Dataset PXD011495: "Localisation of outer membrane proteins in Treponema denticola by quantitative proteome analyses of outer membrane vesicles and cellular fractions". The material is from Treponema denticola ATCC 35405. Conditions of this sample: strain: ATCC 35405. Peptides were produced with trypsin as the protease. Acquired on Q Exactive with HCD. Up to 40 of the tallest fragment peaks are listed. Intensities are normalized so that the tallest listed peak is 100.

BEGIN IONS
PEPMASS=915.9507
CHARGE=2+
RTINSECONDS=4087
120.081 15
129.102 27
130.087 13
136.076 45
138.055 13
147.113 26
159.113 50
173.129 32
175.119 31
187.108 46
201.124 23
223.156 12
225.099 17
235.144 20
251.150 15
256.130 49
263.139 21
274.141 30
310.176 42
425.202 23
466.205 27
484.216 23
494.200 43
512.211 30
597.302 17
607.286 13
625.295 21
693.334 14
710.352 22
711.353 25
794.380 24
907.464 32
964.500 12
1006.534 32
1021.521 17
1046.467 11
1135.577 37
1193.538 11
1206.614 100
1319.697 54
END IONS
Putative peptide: ESASHLAEVLTANGFER
Estimated confidence: 99%
Other contenders: none close
Elemental formula: C78H123N23O28
Mass error: -2.2 ppm
Intensity explained: 43%
Cleavages seen: 8 of 16
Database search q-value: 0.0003
From protein: CRISPR-associated protein Cas2 (TDE_2047, Q73L19)
Protein's organism: Treponema denticola
Measured neutral mass: 1829.887 Da
Residues whose order the peaks leave open: E1-H5, A12-E16
Fragment matches: [(1206.614, "y11+"), (1319.697, "y12+"), (494.200, "b5-H2O+"), (1135.577, "y10+"), (907.464, "y8+"), (1006.534, "y9+"), (175.119, "y1+"), (512.211, "b5+"), (794.380, "y7+"), (484.216, "a5+"), (625.295, "b6+"), (597.302, "a6+"), (120.081, "imm. F"), (693.334, "y6+"), (607.286, "b6-H2O+")]